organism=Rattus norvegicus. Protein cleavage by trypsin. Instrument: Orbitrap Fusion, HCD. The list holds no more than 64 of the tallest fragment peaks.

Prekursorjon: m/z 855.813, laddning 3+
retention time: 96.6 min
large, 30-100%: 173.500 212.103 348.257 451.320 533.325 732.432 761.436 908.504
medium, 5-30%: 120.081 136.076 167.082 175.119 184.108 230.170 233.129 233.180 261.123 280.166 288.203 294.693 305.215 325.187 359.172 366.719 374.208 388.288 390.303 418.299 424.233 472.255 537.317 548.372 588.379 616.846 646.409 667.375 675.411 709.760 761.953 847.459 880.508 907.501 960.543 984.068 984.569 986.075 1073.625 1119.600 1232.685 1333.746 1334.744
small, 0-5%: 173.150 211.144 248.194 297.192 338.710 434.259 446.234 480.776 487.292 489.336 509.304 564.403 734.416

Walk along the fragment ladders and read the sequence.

The precursor's neutral mass is 2564.417 Da, given m/z 855.813 and charge 3+.

y ladder, read from the C-terminal end, beginning with water plus a proton (19.018):
y1 451.320: +432.302 = K(+304.21)
y2 588.379: +137.059 = H
y3 675.411: +87.032 = S
y4 732.432: +57.021 = G
y5 847.459: +115.027 = D
y6 960.543: +113.084 = L/I
y7 1073.625: +113.082 = L/I
y9 1333.746: +260.121 = a gap that could be L/I + M(+15.99), or P + Y
From: last y ion; to: whole peptide (MH+); difference: 1231.68 = unidentified residues

b-ion ladder, read starting at the N-terminus, from a single proton (1.007):
b1 418.299: +417.292 = L/I with the terminal +304.21
b2 533.325: +115.026 = D
b3 646.409: +113.084 = L/I
b4 761.436: +115.027 = D
b5 908.504: +147.068 = F
b7 1119.600: +211.096 = a gap that could be N + P
b8 1232.685: +113.085 = L/I

Putting the steps together: (+304.21)-LDLDF<gap 211.096>L<gap 260.121>LLDGSHK(+304.21). This is not a full sequence. Leu and Ile weigh the same, so both are written L.

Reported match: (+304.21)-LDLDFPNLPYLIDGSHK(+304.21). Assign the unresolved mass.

PN accounts for the 211.096 gap (calc. 211.096).
PY accounts for the 260.121 gap (calc. 260.116).
Total: 2564.414 Da calculated, 2564.417 Da from the precursor.

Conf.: 99%
Peak annotations: 120.081 [F immonium]; 136.076 [Y immonium]; 184.108 [PN-CO internal]; 211.144 [LP internal]; 212.103 [PN internal]; 233.129 [PY-CO internal]; 261.123 [PY internal]; 294.693 [y2^2]; 305.215 [cleaved tag]; 325.187 [PNL internal]; 359.172 [FPN internal]; 366.719 [y4^2]; 374.208 [LPY internal]; 390.303 [a1]; 418.299 [b1]; 424.233 [y5^2]; 451.320 [y1]; 472.255 [FPNL internal]; 480.776 [y6^2]; 487.292 [LPYL internal]; 533.325 [b2]; 537.317 [y7^2]; 588.379 [y2]; 646.409 [b3]; 667.375 [y9^2]; 675.411 [y3]; 732.432 [y4]; 761.436 [b4]; 847.459 [y5]; 880.508 [a5]; 908.504 [b5]; 960.543 [y6]; 1073.625 [y7]; 1119.600 [b7]; 1232.685 [b8]; 1333.746 [y9]; 1334.744 [y9 13C]